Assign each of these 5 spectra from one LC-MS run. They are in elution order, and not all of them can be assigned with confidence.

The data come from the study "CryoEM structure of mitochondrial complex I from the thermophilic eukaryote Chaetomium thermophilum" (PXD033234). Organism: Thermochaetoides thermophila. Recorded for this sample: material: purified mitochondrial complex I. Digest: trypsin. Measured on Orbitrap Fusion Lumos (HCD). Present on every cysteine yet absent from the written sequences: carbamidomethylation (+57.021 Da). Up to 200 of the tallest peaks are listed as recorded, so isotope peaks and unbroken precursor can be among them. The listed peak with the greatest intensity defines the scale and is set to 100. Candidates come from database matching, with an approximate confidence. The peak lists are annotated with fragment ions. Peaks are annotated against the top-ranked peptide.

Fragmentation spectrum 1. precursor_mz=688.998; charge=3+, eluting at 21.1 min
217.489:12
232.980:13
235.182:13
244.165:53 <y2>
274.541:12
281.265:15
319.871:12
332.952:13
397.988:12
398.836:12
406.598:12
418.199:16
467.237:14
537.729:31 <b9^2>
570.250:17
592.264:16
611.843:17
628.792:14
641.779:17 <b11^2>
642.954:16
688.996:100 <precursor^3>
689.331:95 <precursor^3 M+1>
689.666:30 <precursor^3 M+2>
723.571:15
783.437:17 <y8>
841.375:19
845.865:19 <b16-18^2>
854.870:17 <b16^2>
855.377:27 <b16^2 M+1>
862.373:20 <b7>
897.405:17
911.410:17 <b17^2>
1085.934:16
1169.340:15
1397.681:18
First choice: RHSSCPHPDHAPGGSQLPK (90%)

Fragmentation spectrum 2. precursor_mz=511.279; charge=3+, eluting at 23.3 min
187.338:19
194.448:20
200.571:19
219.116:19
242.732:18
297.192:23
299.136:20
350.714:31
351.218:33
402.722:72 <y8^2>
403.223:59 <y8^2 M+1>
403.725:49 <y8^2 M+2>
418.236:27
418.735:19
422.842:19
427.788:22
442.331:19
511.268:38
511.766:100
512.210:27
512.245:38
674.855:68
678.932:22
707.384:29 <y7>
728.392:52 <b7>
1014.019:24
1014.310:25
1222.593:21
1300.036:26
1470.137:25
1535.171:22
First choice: KKDDAAVPPGPSPPR (60%); else anything else (40%)

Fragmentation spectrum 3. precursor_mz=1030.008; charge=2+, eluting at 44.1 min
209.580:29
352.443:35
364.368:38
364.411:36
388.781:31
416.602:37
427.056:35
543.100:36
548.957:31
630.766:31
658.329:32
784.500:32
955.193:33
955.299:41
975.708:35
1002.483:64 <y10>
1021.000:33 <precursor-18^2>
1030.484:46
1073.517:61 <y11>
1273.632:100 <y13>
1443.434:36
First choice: SVGLQDWSIAGEDEAAIAAR (60%); else anything else (40%)

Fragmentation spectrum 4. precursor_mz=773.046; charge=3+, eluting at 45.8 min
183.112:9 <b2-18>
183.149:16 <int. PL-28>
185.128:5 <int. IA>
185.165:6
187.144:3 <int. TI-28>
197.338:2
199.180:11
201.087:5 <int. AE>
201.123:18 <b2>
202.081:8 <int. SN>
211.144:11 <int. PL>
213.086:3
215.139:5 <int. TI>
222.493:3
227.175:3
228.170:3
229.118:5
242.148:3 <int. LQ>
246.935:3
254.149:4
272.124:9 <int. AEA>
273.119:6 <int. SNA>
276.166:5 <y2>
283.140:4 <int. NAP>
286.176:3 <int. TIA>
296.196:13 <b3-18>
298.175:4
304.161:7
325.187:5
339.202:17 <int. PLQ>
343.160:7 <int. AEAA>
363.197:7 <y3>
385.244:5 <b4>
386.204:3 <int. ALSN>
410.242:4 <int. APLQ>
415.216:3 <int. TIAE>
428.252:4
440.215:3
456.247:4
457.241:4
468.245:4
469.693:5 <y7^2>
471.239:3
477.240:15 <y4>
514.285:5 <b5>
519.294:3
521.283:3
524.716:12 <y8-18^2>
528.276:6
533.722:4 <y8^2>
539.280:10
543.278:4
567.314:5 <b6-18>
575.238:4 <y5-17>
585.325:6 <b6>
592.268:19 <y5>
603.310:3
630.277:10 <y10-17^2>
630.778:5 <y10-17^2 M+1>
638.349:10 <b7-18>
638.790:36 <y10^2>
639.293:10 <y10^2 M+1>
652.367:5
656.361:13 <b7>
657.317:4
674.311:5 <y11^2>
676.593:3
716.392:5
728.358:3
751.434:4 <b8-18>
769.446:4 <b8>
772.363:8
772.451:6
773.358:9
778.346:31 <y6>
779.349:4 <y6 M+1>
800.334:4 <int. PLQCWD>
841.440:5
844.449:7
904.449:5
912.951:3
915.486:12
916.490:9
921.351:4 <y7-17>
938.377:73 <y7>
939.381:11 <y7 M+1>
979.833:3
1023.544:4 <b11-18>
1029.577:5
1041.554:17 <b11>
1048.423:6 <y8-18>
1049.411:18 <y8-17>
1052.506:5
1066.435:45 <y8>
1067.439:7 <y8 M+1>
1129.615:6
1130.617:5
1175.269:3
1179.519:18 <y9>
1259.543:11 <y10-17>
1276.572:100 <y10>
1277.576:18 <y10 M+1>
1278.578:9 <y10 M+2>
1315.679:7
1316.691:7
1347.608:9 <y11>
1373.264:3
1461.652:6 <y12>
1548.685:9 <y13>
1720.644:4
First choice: VTIAEAALSNAPLQCWDNSTR (99%)

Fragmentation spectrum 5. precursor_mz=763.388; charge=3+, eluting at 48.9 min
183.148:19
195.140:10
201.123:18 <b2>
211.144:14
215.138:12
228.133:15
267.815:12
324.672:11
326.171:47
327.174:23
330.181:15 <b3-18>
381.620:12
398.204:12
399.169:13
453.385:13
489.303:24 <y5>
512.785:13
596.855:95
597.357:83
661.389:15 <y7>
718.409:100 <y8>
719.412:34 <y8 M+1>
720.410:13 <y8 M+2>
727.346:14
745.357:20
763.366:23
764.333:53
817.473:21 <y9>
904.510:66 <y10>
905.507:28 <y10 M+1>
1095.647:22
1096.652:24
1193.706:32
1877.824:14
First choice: LSFYMVSAGEEAVSVGTASALAK (90%)